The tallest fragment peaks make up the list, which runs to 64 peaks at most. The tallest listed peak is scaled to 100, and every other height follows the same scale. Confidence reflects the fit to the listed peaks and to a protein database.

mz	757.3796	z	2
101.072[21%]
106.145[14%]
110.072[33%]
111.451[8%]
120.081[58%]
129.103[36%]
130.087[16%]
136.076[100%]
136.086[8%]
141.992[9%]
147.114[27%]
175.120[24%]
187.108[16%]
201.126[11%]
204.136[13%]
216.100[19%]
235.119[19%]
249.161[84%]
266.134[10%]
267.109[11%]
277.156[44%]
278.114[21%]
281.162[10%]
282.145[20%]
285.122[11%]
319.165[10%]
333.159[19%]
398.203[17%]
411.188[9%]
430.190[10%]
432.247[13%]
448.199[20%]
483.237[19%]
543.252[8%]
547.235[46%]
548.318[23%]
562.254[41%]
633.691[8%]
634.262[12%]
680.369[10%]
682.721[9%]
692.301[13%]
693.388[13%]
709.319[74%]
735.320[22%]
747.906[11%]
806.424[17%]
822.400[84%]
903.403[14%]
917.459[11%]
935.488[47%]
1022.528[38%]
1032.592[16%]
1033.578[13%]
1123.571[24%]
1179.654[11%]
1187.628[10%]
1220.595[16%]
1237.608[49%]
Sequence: IYNTSIIFNEDGK
Certainty: very likely, 90%
Lower-ranked matches: none
Mods: none | Elemental formula: C68H104N16O23 | Matched intensity: 63% | Cleavages seen: 11 of 12 | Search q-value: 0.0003 | Protein: Omega-amidase NIT3 (NIT3, P49954) | Position in protein: 109-121 | Species: Saccharomyces cerevisiae | Precursor neutral mass: 1512.745 Da | Stretches of unproven order: I1-Y2
Fragment assignments:
136.076: imm Y
249.161: a2
822.400: y7
709.319: y6
120.081: imm F
1237.608: y11
935.488: y8
277.156: b2
562.254: y5
1022.528: y9
129.103: y1-H2O
147.114: y1
1123.571: y10
278.114: int. YN
448.199: y4
216.100: int. NT
130.087: y1-NH3
187.108: y2-NH3
1220.595: y11-NH3
692.301: y6-NH3
204.136: y2
917.459: y8-H2O
201.126: int. SI
319.165: y3
430.190: y4-H2O

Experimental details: The specimen is from Saccharomyces cerevisiae. Proteins were subjected to digestion with trypsin. MS/MS fragmentation: HCD.